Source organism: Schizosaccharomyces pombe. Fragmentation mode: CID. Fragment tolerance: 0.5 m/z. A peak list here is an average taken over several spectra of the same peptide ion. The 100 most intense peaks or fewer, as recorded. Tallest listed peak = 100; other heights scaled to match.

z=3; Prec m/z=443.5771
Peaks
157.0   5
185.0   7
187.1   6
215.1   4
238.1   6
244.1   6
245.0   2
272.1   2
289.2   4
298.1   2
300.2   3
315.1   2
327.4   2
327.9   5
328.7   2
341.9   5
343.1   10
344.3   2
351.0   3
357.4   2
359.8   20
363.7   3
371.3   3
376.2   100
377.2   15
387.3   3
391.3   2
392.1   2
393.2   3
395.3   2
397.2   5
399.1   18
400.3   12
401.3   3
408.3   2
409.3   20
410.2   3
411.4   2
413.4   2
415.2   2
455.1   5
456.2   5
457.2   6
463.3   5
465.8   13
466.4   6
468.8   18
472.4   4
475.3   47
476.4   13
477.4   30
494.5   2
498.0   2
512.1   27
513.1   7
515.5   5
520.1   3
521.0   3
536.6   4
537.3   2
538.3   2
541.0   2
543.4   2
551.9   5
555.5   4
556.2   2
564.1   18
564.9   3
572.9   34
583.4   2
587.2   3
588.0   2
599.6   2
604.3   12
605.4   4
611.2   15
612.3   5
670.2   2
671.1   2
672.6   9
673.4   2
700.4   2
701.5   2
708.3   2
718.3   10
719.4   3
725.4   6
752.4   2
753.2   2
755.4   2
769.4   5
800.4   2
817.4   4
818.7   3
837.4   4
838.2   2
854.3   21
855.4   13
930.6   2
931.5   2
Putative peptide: AIDVIVNEVSNR [99%]
Mods: none; Molecular formula: C56H97N17O20; Monoisotopic mass: 1327.7096 Da; Backbone bonds with an ion: 8 of 11; Organism: Schizosaccharomyces pombe
Assignments: b2 at 185.0; y2 at 289.2; y6++ at 359.8; y3 at 376.2; y3 isotope at 377.2; b4 at 399.1; y7++ at 409.3; y8++ at 465.8; y4 at 475.3; y4 isotope at 476.4; b9++ at 477.4; b5 at 512.1; b5 isotope at 513.1; y10++ at 572.9; y5 at 604.3; y5 isotope at 605.4; b6 at 611.2; b6 isotope at 612.3; y6 at 718.3; y6 isotope at 719.4; b7 at 725.4; y7 at 817.4; b8 at 854.3; b8 isotope at 855.4